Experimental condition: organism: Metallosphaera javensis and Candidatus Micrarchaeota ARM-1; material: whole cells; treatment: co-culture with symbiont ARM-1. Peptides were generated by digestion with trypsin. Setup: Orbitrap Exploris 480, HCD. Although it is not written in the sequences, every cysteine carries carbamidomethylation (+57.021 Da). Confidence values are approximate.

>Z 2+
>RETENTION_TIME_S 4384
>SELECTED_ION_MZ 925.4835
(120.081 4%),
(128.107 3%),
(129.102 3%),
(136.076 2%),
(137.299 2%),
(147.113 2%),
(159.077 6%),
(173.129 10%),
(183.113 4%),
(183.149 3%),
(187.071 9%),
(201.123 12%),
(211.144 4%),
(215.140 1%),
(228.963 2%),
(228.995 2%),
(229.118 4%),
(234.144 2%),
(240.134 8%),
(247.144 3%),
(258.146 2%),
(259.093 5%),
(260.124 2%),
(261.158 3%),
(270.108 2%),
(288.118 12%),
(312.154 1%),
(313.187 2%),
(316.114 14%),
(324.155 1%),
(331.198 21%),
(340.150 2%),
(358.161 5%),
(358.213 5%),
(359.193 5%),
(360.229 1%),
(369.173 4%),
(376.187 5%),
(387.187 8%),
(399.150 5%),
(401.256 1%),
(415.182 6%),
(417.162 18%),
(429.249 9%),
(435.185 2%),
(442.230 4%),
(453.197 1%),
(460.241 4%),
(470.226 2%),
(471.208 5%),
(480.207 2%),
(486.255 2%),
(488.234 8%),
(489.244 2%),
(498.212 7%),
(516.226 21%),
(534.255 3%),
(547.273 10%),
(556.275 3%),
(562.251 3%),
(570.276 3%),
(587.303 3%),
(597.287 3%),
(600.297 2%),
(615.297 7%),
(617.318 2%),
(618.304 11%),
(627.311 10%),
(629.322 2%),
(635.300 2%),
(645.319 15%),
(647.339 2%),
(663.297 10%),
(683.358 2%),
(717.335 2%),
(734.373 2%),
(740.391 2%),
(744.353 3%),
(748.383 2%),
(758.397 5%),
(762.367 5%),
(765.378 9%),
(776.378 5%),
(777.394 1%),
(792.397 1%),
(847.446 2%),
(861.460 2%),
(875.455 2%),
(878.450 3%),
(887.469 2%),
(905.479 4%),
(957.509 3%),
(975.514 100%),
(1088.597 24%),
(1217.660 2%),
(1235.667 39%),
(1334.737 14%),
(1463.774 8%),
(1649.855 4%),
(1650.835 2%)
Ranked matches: unidentified
Neutral mass: 1848.952 Da